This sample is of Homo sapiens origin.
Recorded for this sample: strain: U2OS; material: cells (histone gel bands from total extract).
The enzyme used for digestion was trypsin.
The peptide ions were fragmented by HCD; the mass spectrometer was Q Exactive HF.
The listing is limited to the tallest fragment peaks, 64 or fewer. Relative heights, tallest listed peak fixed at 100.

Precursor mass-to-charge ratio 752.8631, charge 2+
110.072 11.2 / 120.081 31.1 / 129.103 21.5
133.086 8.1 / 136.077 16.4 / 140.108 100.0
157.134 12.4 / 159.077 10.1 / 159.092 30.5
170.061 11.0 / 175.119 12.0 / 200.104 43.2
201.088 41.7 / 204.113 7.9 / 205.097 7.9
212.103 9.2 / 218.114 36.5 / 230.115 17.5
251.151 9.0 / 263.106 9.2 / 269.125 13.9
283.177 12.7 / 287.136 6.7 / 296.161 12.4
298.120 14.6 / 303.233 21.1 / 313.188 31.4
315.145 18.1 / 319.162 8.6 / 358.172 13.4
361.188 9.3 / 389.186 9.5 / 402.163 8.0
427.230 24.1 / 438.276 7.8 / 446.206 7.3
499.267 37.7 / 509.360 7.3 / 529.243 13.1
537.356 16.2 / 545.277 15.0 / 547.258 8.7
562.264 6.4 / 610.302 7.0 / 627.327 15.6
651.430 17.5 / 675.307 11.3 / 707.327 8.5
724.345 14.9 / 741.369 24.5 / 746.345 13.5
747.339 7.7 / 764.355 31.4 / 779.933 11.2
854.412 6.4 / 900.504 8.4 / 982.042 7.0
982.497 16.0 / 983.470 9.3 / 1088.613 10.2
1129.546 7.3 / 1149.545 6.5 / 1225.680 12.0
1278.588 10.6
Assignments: 120.081 imm. F; 159.092 imm. W; 200.104 y2-H2O; 201.088 y2-NH3; 218.114 y2; 269.125 internal GTQ-H2O; 287.136 internal GTQ; 298.120 b2-NH3; 315.145 b2; 319.162 y3; 358.172 y4-H2O; 389.186 internal PSGF; 427.230 internal K(prop)QN; 446.206 internal PSGFG; 499.267 b3; 562.264 y6-H2O; 610.302 b4-NH3; 627.327 b4; 724.345 b5-NH3; 741.369 b5; 746.345 y8-H2O; 747.339 y8-NH3; 764.355 y8; 1129.546 b9
Peptide call: WQK(prop)QNPSGFGTQA
Chance of being right: 0.90
Modified residues: propionylation on K3 | Error: +0.7 ppm | Bond coverage: 7 of 12 | Protein: UDP-glucose 4-epimerase (GALE, Q14376) | Residues: 336-348 | Organism: Homo sapiens | Stretches of unproven order: W1-Q2, P6-F9, Q12-A13